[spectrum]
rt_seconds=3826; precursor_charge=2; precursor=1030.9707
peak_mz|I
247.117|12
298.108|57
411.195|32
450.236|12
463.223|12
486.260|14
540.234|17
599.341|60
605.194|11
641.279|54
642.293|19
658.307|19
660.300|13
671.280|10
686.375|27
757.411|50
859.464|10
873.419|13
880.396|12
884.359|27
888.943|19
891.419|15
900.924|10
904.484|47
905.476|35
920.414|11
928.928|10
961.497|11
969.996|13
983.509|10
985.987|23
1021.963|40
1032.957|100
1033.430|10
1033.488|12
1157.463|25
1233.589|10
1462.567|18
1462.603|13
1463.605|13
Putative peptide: KEDLISAFGTDDQTEIC[Trioxidation]K, probability 90%
Modifications: trioxidation on C17
Elemental formula: C85H137N21O36S
Precursor error: +0.6 ppm
Bonds covered: 11 of 17
Organism: Homo sapiens
Observed mass: 2059.927 Da
Residues the ladder does not order: K1-L4, T10-D11, D12-Q13, C17-K18
Fragment assignments:
298.11,y2
411.20,y3
540.23,y4
641.28,y5
884.36,y7
1157.46,y10
1462.60,y13
486.26,b4
599.34,b5
686.38,b6
757.41,b7
904.48,b8
961.50,b9
873.42,b16-H2O++
1021.96,precursor-H2O++
1463.61,y13 M+1

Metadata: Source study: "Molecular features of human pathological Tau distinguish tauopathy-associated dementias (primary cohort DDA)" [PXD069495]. Taxon: Homo sapiens. Sample conditions: material: cerebral cortex; clinical group: chronic traumatic encephalopathy; extract: sarkosyl-insoluble fraction. The peptides result from digestion with trypsin. Instrument | timsTOF Pro.